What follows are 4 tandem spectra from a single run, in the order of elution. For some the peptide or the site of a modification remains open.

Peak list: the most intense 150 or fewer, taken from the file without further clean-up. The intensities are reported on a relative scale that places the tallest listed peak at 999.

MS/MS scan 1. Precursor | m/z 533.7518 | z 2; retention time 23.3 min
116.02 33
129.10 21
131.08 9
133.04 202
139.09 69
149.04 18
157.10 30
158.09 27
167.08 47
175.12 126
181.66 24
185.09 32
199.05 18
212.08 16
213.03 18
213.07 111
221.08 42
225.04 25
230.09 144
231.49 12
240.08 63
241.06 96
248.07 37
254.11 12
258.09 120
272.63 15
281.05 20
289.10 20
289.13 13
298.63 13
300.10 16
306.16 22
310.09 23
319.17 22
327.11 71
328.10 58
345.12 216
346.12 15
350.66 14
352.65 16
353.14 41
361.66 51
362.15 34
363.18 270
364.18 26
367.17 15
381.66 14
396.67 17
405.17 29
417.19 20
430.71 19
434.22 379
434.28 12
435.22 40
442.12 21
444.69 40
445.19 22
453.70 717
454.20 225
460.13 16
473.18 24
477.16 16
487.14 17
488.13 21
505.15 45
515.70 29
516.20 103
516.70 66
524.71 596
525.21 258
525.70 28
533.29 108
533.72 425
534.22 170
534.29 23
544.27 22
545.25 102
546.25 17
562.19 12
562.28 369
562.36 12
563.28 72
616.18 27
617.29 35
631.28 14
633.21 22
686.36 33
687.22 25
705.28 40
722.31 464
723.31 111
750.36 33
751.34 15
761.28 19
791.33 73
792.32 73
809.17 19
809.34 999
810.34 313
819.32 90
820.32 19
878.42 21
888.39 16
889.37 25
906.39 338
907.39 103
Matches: none found
Some peaks fit a peptide that may have been co-isolated: C[+57.0215]PSC[+57.0215]QAGMR [z=2] - y1 175.12, b2 258.09, y2 306.16, b3 345.12, y3 363.18, y4 434.22, b4 505.15, y5 562.28, y6 722.31, y7 809.34, y8 906.39

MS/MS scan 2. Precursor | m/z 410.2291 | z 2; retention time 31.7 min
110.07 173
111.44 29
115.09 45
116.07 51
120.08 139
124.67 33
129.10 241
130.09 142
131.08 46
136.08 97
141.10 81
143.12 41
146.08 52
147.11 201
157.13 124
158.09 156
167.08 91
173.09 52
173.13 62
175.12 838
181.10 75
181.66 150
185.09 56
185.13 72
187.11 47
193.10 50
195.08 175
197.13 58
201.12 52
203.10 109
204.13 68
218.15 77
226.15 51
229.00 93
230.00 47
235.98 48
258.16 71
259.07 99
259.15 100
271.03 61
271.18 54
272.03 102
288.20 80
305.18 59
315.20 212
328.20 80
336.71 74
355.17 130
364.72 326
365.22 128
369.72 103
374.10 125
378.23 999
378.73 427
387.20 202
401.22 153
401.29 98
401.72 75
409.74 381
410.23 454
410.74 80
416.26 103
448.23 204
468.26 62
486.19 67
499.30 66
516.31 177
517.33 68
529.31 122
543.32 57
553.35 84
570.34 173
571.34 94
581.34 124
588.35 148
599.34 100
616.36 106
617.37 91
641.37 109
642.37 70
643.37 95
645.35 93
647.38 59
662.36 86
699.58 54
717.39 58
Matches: no reliable match

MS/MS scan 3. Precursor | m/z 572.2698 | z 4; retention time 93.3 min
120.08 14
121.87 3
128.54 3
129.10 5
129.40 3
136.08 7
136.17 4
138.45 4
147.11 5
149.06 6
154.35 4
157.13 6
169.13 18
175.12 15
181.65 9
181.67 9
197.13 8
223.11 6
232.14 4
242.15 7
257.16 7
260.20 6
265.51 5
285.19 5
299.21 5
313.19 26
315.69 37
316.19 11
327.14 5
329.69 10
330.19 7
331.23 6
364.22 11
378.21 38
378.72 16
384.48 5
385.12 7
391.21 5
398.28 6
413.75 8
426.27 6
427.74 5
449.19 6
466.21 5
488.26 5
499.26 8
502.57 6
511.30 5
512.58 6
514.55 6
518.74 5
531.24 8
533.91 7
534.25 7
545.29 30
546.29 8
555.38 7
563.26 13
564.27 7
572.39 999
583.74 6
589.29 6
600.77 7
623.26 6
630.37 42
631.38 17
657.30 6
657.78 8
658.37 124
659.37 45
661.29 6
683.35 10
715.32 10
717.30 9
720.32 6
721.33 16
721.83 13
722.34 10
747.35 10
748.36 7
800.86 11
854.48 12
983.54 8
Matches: no reliable match

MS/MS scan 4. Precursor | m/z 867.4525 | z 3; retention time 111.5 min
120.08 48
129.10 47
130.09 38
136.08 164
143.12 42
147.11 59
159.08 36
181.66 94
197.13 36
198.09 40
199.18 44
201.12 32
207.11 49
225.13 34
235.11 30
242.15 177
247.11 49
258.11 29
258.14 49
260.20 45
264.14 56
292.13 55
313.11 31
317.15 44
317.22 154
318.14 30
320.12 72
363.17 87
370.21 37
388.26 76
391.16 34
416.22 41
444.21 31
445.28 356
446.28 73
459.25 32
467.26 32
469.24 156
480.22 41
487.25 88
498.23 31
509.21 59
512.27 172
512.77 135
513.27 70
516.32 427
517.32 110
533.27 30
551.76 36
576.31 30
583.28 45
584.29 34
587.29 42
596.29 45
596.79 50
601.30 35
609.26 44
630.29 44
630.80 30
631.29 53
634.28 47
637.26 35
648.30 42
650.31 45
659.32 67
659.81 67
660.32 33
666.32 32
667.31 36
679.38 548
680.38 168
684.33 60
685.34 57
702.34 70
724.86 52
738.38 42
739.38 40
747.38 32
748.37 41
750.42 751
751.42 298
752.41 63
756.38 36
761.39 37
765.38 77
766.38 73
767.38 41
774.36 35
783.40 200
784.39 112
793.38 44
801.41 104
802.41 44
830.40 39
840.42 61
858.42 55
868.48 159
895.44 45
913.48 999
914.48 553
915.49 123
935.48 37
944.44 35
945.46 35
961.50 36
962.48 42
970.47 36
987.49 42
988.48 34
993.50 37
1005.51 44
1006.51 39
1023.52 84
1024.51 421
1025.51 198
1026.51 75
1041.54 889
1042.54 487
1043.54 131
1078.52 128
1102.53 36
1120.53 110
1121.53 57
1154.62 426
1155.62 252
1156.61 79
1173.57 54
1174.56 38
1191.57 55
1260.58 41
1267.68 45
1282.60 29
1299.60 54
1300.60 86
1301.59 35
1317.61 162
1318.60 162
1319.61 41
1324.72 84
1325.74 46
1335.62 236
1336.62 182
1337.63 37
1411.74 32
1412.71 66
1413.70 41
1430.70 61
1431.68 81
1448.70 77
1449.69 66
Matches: unidentified
Some peaks fit a peptide that may have been co-isolated: GTGTGINTVGFDASGLIQYAYAGAGLK [z=3] - y1 147.11, b2 159.08, y2 260.20, b4 317.15, y3 317.22, y4 388.26, y5 445.28, b6 487.25, y6 516.32, b7 601.30, y7 679.38, b8 702.34, y8 750.42, b9 801.41, y9 913.48, y10 1041.54, b12 1120.53, y11 1154.62, y13 1324.72, b15 1335.62, b16 1448.70

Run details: The sample was prepared from Mycobacterium tuberculosis H37Rv. Digestion was done with trypsin. Tandem mass spectra were obtained on Orbitrap Eclipse.